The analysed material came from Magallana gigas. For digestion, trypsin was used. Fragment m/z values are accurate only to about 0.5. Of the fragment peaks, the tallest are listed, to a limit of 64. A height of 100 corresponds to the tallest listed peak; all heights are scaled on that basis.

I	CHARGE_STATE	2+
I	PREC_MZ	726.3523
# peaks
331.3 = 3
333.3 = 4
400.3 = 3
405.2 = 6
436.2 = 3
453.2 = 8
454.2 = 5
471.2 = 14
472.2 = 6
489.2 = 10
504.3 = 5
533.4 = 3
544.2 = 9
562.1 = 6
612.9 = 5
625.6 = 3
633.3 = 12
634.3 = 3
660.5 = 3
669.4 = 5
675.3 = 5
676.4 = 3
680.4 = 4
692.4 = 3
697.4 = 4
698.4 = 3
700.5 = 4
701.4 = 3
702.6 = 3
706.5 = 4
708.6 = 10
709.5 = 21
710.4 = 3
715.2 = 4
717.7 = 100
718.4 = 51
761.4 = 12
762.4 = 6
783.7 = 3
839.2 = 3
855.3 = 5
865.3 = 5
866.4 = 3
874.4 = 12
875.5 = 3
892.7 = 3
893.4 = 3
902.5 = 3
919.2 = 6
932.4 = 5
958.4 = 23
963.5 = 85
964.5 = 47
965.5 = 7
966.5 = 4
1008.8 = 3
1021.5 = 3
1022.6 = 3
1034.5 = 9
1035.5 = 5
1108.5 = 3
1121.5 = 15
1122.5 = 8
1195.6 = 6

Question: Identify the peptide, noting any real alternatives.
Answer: NSESAPGEFSISVK
Match probability: 98%
Lower-ranked matches: none

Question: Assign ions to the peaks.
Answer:
y3	333.3
y5	533.4
y6	680.4
y7^2	405.2
y9	963.5
y10	1034.5
y11	1121.5
b5	489.2
b5-H2O	471.2
p-H2O^2	717.7
y9 isotope	964.5
y10 isotope	1035.5
y11 isotope	1122.5

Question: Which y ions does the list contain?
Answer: y3, y5, y6, y7, y9, y10 and y11.

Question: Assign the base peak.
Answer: m/z 717.7 is p-H2O^2: the whole peptide after loss of water.

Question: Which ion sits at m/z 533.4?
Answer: m/z 533.4 represents y5, namely the last 5 residues (SISVK), charge 1+.